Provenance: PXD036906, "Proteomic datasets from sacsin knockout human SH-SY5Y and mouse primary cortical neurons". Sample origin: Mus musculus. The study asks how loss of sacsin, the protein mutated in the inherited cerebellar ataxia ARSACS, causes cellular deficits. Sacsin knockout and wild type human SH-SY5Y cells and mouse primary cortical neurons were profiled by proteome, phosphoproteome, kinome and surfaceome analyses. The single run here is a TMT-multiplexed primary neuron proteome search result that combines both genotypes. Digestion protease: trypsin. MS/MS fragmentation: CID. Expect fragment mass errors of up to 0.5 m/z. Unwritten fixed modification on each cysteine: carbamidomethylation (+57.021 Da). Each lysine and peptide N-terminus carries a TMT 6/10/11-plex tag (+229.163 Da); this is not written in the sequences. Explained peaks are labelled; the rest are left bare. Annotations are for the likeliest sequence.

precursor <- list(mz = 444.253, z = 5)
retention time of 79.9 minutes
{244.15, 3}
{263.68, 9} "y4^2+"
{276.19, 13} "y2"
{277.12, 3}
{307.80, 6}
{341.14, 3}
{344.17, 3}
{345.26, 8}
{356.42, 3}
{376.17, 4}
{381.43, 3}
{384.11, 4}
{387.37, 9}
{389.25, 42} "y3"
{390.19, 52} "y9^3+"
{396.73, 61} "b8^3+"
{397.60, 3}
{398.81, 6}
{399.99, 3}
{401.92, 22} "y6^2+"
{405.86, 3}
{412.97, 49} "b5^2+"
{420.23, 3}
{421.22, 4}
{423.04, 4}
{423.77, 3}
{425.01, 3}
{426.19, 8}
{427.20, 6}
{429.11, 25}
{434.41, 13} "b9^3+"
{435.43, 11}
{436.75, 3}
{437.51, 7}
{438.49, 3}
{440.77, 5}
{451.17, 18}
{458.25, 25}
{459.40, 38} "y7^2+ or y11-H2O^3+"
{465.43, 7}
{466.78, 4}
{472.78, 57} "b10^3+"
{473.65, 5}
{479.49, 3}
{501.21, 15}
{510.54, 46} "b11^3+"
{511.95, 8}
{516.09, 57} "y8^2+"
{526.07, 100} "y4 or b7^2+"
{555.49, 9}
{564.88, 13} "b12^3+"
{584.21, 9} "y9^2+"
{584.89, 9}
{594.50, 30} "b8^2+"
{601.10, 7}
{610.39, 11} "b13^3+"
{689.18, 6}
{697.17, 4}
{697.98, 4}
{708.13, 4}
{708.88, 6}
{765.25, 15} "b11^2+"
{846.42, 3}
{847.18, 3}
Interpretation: REVPIPEHIDIYHLTR - 99%
Theoretical neutral mass: 2216.2269 Da | Cleavages seen: 9 of 15 | Protein match: ATP-binding cassette sub-family F member 2 (Abcf2, Q99LE6) | Protein positions: 139-154 | Measured neutral mass: 2216.229 Da